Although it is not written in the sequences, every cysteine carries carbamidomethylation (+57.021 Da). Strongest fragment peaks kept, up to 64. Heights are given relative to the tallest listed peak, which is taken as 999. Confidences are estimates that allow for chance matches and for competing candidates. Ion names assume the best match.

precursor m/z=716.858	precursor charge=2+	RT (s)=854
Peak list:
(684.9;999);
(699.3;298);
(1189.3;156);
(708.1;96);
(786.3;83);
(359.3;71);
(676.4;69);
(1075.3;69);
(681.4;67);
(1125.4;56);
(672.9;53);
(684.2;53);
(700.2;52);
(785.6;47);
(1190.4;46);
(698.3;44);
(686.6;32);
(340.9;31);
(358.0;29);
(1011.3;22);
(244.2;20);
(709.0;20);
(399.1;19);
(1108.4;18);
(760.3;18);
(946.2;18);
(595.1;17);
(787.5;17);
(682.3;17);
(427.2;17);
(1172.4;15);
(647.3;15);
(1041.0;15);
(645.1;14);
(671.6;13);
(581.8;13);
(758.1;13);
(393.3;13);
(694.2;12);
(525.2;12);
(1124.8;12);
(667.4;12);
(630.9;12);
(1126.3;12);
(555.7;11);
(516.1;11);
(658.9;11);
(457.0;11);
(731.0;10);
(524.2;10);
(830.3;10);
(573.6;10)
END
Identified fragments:
y_2 +PK: 244.2
y_3 +N: 358.0
b_6: 672.9
b_7 +I: 786.3
b_9 +CE: 1075.3
b_10 +N: 1189.3
y_3-NH3: 340.9
b_7 M+1: 787.5
b_10 M+1: 1190.4
Call: NGRVM[Oxidation]VICENPK (0.99)
Mods: oxidation on M5
Explained intensity: 18%
Bonds covered: 4 of 11
From protein: Large ribosomal subunit protein bL36 (rpmJ, A0A2T5IP80)
Protein positions: 20-31
Precursor neutral mass: 1431.701 Da

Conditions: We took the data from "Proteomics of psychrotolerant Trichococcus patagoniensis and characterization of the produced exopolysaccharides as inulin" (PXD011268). Sample organism: Trichococcus patagoniensis. Experimental condition: strain: DSM 18806T; material: cells; treatment: growth at 30 °C; extract: French press lysate, in-gel tryptic digest; fraction: gel slice d. Proteins were digested with trypsin. MS/MS on LTQ Orbitrap, fragmentation by CID. The fragment scans are low resolution (about ±0.5 m/z).